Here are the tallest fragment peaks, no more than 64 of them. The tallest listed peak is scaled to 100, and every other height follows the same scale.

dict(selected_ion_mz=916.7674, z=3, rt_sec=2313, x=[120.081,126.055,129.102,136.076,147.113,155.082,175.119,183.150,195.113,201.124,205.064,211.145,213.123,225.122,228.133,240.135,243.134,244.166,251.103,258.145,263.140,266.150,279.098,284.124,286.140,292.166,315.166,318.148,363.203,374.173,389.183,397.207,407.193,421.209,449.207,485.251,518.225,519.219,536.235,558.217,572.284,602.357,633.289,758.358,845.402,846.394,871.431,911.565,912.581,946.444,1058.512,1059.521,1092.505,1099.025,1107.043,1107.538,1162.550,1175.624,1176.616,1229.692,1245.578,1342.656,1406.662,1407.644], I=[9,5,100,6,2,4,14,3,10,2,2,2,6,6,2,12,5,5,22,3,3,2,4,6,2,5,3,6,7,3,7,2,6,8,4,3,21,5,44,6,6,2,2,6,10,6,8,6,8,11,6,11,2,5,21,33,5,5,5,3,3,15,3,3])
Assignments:
- y1 +R, 175.119
- y3 +FY, 485.251
- y4 +S, 572.284
- y5 +W, 758.358
- y6 +S, 845.402
- y7 +T, 946.444
- y8 +L, 1059.521
- y11 +PGE, 1342.656
- y18 2+, 1058.512
- y19 2+ +P, 1107.043
- b2 +DY, 279.098
- b3 +K, 407.193
- b4 +E, 536.235
- b5 +P, 633.289
- b12, 1406.662
- y20-H2O 2+, 1162.550
- b3-H2O, 389.183
- b4-H2O, 518.225
- a2, 251.103
- int(PG), 155.082
- int(PL-CO), 183.150
- int(PP), 195.113
- int(PL), 211.145
- int(EL-H2O), 225.122
- int(KE-H2O), 240.135
- int(EL), 243.134
- int(KE), 258.145
- int(PPA), 266.150
- int(PGE), 284.124
- int(YK), 292.166
- int(PPPA), 363.203
- int(PGEL), 397.207
- int(YKE), 421.209
- imm. F, 120.081
- imm. Y, 136.076
- y19 2+ isotope, 1107.538
Candidate sequences:
1. DYKEPPPAPLFEPGELTSWSFYR, carrying a sodium ion in place of a proton (+21.982 Da) at an undetermined site: highly likely, 90%
Observed mass: 2747.280 Da

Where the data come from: The enzyme used for digestion was trypsin. The mass spectrometer was Q Exactive.